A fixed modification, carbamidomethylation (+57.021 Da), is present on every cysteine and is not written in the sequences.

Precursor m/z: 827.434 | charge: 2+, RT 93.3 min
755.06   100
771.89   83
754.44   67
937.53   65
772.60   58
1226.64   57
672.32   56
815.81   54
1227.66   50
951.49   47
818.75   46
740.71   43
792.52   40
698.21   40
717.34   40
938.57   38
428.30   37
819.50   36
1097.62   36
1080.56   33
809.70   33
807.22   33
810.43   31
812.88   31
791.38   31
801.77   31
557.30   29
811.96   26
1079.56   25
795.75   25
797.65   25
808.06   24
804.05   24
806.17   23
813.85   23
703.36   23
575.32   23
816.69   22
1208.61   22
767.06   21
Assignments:
428.30  y4
575.32  y5 +F
703.36  y6 +K
937.53  y8 +PH
1097.62  y9 +C
557.30  b6
717.34  b7 +C
951.49  b9 +PH
1079.56  b10 +K
1226.64  b11 +F
754.44  b14^2 +PAI
1208.61  b11-H2O
818.75  precursor-H2O^2
938.57  y8 iso1
1227.66  b11 iso1
Shortlist:
#1 GLMAALCPHKFPAIQ	99%
Modified residues: only the fixed ones
Explained intensity: 39%
Protein match: Monocyte differentiation antigen CD14 (CD14, P08571)
Protein's organism: Homo sapiens
Order not fixed by the main ion series: G1-L6, P8-H9, P12-I14

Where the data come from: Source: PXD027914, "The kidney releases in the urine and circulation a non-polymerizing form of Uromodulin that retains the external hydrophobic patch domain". The material is from Homo sapiens. Conditions of this sample: method: Orbitrap Fusion Lumos, trypsin digest, CID. Cleaved with trypsin. Acquired with CID fragmentation. Fragments were measured at unit resolution, so match them within 0.5 m/z.